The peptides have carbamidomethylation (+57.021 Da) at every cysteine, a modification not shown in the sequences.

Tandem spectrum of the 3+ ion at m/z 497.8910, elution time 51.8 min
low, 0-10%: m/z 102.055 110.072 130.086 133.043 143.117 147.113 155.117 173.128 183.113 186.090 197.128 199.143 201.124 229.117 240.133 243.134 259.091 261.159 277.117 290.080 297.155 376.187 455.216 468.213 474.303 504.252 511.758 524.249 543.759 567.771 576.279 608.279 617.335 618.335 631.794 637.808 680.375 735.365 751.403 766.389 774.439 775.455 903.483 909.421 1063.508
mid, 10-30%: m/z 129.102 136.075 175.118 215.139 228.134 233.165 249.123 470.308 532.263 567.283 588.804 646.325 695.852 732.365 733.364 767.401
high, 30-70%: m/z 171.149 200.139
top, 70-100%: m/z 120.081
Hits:
#1 FEELNM[+15.9949]DM[+15.9949]FRK: very likely, 90%
Elemental formula: C64H98N16O21S2; Mass error: -1.5 ppm; Observed mass: 1490.651 Da; Order taken from the database: F1-E2, L4-R10
Identified fragments: imm(E) (102.055); imm(F) (120.081); y1-H2O+ (129.102); y1-NH3+ (130.086); y1+ (147.113); a2+ (249.123); b2+ (277.117); y8-CH4SO++ (511.758); y8++ (543.759); y9-CH4SO++ (576.279); y9++ (608.279); y7-CH4SO+ (909.421)

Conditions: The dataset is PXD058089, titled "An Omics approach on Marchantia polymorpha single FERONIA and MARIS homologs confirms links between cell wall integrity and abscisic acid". The sample derives from Marchantia polymorpha. Proteolysis was carried out with trypsin. These are HCD spectra acquired on Q Exactive Plus.